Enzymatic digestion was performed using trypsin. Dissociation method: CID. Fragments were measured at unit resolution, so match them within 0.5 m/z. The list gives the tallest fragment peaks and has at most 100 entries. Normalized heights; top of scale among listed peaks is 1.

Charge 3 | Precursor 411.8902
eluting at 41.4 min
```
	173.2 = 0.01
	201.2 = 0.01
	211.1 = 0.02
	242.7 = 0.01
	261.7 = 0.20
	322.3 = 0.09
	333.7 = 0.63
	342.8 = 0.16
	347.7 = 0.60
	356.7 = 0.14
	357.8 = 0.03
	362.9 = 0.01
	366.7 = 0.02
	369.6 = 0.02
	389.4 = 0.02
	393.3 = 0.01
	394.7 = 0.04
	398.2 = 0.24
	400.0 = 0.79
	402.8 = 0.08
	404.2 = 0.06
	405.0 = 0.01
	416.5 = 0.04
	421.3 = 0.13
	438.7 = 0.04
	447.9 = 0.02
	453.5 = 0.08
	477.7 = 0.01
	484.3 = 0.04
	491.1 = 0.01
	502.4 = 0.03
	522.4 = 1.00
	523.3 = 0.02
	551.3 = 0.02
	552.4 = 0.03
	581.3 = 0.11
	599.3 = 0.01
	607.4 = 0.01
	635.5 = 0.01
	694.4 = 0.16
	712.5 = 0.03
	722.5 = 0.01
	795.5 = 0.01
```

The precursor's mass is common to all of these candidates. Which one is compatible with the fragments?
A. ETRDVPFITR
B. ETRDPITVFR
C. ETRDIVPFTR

Candidate B, ETRDPITVFR. b and y ions matched to peaks: 4 for A, 12 for B and 4 for C.

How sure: 99%
Assigned peaks: y4 = 522.4 | b6-H2O²⁺ = 347.7 | b7-H2O²⁺ = 398.2 | y4²⁺ = 261.7 | b6-H2O = 694.4 | b6²⁺ = 356.7 | y3 = 421.3 | b5-H2O = 581.3 | y2 = 322.3 | b4-H2O = 484.3 | b6 = 712.5 | b8-H2O²⁺ = 447.9 | y4 iso1 = 523.3 | b5 = 599.3 | y5 = 635.5